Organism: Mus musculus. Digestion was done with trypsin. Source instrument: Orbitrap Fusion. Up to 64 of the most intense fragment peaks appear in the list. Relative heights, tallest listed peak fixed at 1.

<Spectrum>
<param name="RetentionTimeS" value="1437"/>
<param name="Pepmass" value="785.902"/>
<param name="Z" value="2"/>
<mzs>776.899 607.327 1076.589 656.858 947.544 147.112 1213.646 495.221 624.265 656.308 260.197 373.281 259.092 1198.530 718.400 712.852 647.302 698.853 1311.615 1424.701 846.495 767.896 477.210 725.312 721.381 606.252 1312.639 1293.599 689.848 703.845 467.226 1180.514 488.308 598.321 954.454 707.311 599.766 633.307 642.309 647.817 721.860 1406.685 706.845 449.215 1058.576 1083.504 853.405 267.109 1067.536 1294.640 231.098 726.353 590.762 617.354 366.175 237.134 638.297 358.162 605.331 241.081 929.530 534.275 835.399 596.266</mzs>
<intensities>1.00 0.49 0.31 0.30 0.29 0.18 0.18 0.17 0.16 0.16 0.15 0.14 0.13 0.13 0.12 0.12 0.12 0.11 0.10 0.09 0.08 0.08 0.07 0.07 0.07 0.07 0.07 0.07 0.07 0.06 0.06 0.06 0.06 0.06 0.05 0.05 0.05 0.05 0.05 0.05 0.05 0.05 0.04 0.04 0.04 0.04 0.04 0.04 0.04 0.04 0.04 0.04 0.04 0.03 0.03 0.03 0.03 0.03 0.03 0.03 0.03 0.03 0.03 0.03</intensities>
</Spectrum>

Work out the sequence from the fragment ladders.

The precursor appears at m/z 785.902 with charge 2+; its neutral mass is 1569.789 Da.

y-ion series, C-terminus onward, starting at 19.018 (water plus a proton):
y1 147.112: +128.094 = K
y2 260.197: +113.085 = L/I
y3 373.281: +113.084 = L/I
y4 488.308: +115.027 = D
y5 617.354: +129.046 = E
y6 718.400: +101.046 = T
y7 846.495: +128.095 = K
y8 947.544: +101.049 = T
y9 1076.589: +129.045 = E
y10 1213.646: +137.057 = H
MH+ minus the last y ion: 357.15 = a gap of unknown composition

b series (read from the N-terminus; start 1.007, a proton):
b2 259.092: +258.085 = maybe E + E
b3 358.162: +99.070 = V
b4 495.221: +137.059 = H
b5 624.265: +129.044 = E
b6 725.312: +101.047 = T
b7 853.405: +128.093 = K
b8 954.454: +101.049 = T
b9 1083.504: +129.050 = E
b10 1198.530: +115.026 = D
b11 1311.615: +113.085 = L/I
b12 1424.701: +113.086 = L/I
Last b ion to whole peptide (MH+, less water): 128.09 = K

Combined: [258.085 Da]VHETKTEDLLK. These steps give only the mass of each gap. Read L as L or I.

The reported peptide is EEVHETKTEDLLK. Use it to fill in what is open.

Gap 258.085 -> EE (258.085)
The peptide's calculated mass is 1569.789 Da.

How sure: 99%
Identified fragments: 147.112 -> y1; 231.098 -> a2; 237.134 -> internal VH; 241.081 -> b2-H2O; 259.092 -> b2; 260.197 -> y2; 267.109 -> internal HE; 358.162 -> b3; 366.175 -> internal EVH; 373.281 -> y3; 467.226 -> a4; 477.210 -> b4-H2O; 488.308 -> y4; 495.221 -> b4; 590.762 -> b10-H2O++; 596.266 -> a5; 598.321 -> y10-H2O++; 599.766 -> b10++; 606.252 -> b5-H2O; 607.327 -> y10++; 617.354 -> y5; 624.265 -> b5; 647.302 -> b11-H2O++; 656.308 -> b11++; 656.858 -> y11++; 703.845 -> b12-H2O++; 712.852 -> b12++; 718.400 -> y6; 721.381 -> y12++; 725.312 -> b6; 776.899 -> p-H2O++; 835.399 -> b7-H2O; 846.495 -> y7; 853.405 -> b7; 929.530 -> y8-H2O; 947.544 -> y8; 954.454 -> b8; 1058.576 -> y9-H2O; 1076.589 -> y9; 1083.504 -> b9; 1180.514 -> b10-H2O; 1198.530 -> b10; 1213.646 -> y10; 1293.599 -> b11-H2O; 1311.615 -> b11; 1312.639 -> b11 isotope; 1406.685 -> b12-H2O; 1424.701 -> b12